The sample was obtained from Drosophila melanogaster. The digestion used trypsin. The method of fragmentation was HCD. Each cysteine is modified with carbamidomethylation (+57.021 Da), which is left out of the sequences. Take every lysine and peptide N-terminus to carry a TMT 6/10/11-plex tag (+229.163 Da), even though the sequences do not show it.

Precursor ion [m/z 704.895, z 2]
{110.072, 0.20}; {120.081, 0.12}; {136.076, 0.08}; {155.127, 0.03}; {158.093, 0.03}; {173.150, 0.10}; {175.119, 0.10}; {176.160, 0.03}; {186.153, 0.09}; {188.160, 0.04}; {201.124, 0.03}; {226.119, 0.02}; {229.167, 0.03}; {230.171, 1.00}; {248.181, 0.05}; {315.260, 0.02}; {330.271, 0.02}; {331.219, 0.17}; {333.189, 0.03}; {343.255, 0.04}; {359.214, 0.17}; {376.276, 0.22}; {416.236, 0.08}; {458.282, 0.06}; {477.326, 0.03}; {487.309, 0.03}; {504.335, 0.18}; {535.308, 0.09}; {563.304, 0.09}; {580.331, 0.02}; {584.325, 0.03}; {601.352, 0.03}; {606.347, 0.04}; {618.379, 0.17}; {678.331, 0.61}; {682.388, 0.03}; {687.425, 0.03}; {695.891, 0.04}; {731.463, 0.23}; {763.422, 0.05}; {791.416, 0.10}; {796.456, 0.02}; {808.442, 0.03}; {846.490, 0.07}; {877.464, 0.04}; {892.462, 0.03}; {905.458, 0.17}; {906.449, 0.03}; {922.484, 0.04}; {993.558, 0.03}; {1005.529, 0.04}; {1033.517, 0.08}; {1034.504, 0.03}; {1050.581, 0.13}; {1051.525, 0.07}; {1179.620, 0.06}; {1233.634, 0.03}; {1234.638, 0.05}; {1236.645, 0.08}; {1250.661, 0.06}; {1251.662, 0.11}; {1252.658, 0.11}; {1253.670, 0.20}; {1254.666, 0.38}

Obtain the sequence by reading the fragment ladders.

With m/z 704.895 and charge 2+, the precursor has a neutral mass of 1407.775 Da.

y series, read from the C-terminus, beginning at water plus a proton (19.018):
y1 376.276: +357.258 = K(+229.16)
y2 504.335: +128.059 = Q
y3 618.379: +114.044 = N
y4 731.463: +113.084 = L/I
y5 846.490: +115.027 = D
y6 993.558: +147.068 = F
y7 1050.581: +57.023 = G
From the final y ion to the whole peptide (MH+): 358.20 = E with the terminal +229.16

b ions read from the N-terminal end; the starting point is a proton (1.007):
b1 359.214: +358.207 = E with the terminal +229.16
b2 416.236: +57.022 = G
b3 563.304: +147.068 = F
b4 678.331: +115.027 = D
b5 791.416: +113.085 = L/I
b6 905.458: +114.042 = N
b7 1033.517: +128.059 = Q
Going from the last b ion to the whole peptide (MH+ minus water): 357.26 = K(+229.16)

The assignment is EGFDLNQK, and calculation gives its mass as 1407.776 Da. Caveat: nothing in these steps tells L from I.

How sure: 0.99
Ion assignments: 120.08 imm. F, 230.17 intact tag, 331.22 a1, 359.21 b1, 376.28 y1, 416.24 b2, 487.31 y2-NH3, 504.34 y2, 535.31 a3, 563.30 b3, 601.35 y3-NH3, 618.38 y3, 678.33 b4, 695.89 prec-H2O(2+), 731.46 y4, 763.42 a5, 791.42 b5, 846.49 y5, 877.46 a6, 905.46 b6, 993.56 y6, 1005.53 a7, 1033.52 b7, 1050.58 y7